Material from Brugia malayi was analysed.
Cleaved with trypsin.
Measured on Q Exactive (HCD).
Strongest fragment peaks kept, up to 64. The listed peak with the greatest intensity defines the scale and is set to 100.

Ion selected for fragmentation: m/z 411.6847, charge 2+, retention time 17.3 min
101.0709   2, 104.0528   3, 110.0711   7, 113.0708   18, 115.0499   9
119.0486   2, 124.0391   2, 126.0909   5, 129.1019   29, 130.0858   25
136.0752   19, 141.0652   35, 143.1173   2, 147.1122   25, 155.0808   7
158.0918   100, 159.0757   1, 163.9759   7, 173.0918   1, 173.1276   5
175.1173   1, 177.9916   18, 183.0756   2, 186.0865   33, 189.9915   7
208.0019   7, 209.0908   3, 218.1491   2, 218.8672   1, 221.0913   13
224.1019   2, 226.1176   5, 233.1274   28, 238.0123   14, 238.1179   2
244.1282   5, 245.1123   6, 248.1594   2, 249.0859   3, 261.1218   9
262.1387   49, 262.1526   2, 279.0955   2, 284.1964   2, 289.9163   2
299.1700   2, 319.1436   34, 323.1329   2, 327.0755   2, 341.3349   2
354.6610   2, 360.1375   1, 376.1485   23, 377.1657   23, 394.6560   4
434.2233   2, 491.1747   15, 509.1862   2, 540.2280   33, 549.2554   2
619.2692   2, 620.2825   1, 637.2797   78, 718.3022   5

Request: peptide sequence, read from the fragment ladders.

Precursor m/z 411.6847, charge 2+, neutral mass 821.355 Da.

Start at 19.018 (water plus a proton) and follow the y series from the C-terminus:
y1 147.1122: +128.0944 = K
y2 262.1387: +115.0265 = D
y3 377.1657: +115.0270 = D
y4 540.2280: +163.0623 = Y
y5 637.2797: +97.0517 = P
What remains between the final y ion and the whole peptide (MH+)? 185.08 = a mass that would fit A + N, or G + Q

Sequence with mass gaps: [185.08]PYDDK.

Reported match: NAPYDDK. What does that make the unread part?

185.08 Da is NA, whose residues add up to 185.080.
Calculated mass 821.356 Da; observed 821.355 Da.

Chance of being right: 0.99
Ions assigned: 129.1019 y1-H2O, 130.0858 y1-NH3, 136.0752 imm(Y), 147.1122 y1, 158.0918 a2, 186.0865 b2, 233.1274 internal-PY-CO, 244.1282 y2-H2O, 245.1123 y2-NH3, 261.1218 internal-PY, 262.1387 y2, 279.0955 internal-YD, 319.1436 y5++, 354.6610 y6++, 360.1375 y3-NH3, 376.1485 internal-PYD, 377.1657 y3, 491.1747 internal-PYDD, 540.2280 y4, 619.2692 y5-H2O, 637.2797 y5